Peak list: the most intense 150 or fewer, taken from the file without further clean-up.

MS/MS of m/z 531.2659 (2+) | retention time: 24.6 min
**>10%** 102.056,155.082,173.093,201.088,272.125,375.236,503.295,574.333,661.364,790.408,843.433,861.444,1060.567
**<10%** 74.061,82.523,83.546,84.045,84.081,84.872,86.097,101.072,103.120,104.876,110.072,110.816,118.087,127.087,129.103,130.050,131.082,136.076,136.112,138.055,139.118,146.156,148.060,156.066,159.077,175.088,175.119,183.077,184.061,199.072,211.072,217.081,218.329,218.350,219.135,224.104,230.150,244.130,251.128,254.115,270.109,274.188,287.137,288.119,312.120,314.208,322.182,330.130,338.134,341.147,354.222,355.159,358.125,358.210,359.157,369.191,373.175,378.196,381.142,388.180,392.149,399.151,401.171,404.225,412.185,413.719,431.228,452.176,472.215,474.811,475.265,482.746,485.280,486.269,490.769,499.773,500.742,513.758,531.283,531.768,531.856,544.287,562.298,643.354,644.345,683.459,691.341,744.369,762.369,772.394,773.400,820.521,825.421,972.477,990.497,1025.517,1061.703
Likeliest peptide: AEAESAQTRV
P(correct): 99%
Elemental formula: C42H72N14O18
Precursor mass error: +2.2 ppm
Share of listed intensity explained: 82%
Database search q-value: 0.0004
Protein's organism: Homo sapiens
Neutral mass: 1060.517 Da
Order not shown by the fragments: none
Annotation: 74.061 [immonium T], 84.045 [immonium E-H2O], 101.072 [immonium Q], 102.056 [immonium E], 118.087 [y1], 131.082 [internal-SA-CO], 159.077 [internal-SA], 173.093 [a2], 183.077 [b2-H2O], 199.072 [internal-ES-H2O], 201.088 [b2], 217.081 [internal-ES], 244.130 [a3], 254.115 [b3-H2O], 270.109 [internal-AES-H2O], 272.125 [b3], 274.188 [y2], 287.137 [internal-SAQ], 288.119 [internal-AES], 312.120 [internal-EAE-H2O], 322.182 [y6-H2O 2+], 330.130 [internal-EAE], 358.210 [y3-NH3], 359.157 [internal-AESA], 373.175 [a4], 375.236 [y3], 401.171 [b4], 431.228 [y8 2+], 485.280 [y4-H2O], 486.269 [y4-NH3], 503.295 [y4], 574.333 [y5], 643.354 [y6-H2O], 661.364 [y6], 772.394 [y7-H2O], 773.400 [y7-H2O isotope], 790.408 [y7], 843.433 [y8-H2O], 861.444 [y8], 972.477 [y9-H2O], 990.497 [y9]

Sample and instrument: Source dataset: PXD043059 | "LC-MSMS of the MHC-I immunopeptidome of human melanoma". Species of origin: Homo sapiens. The sample: extract: MHC class I immunoprecipitated peptides. No protease step here; the peptides were measured undigested. Instrument | orbitrap.